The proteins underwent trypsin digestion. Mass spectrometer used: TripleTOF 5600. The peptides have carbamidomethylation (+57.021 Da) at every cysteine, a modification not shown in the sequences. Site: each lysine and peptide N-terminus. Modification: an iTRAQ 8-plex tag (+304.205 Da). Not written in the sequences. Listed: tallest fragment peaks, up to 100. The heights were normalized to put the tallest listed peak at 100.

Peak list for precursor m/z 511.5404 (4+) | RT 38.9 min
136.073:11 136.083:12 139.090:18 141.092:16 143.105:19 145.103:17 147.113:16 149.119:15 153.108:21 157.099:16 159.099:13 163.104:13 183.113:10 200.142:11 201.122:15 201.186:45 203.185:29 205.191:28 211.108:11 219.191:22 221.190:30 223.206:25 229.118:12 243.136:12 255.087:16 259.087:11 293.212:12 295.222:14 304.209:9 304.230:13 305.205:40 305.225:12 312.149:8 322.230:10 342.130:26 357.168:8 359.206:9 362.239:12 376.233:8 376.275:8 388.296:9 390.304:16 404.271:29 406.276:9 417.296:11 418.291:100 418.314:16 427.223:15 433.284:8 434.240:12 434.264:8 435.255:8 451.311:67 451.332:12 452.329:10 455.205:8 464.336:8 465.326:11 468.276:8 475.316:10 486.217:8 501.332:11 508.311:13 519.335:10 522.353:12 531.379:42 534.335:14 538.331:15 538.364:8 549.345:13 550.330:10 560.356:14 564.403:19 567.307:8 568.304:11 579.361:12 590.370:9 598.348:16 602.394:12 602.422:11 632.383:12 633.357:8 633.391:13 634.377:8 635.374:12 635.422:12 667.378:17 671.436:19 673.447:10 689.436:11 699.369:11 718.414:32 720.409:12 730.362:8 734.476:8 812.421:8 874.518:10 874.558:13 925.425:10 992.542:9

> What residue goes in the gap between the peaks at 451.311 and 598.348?
Gap: 147.037 | Match: methionine (M) with oxidation | Residue mass: 147.035

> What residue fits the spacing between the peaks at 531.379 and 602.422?
The observed gap, 71.043, agrees with the residue mass of alanine (A), 71.037.

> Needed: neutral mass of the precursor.
2042.132 Da, from (m/z − 1.00728) × 4.

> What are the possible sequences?
LLASANLEEVTM(ox)K (very high)

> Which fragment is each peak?
418.291	b1
451.311	y1
531.379	b2
671.436	b4-H2O
390.304	a1
598.348	y2
689.436	b4
602.422	b3
874.518	b6
992.542	y6-CH4SO

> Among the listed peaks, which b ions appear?
b1, b2, b3, b4 and b6.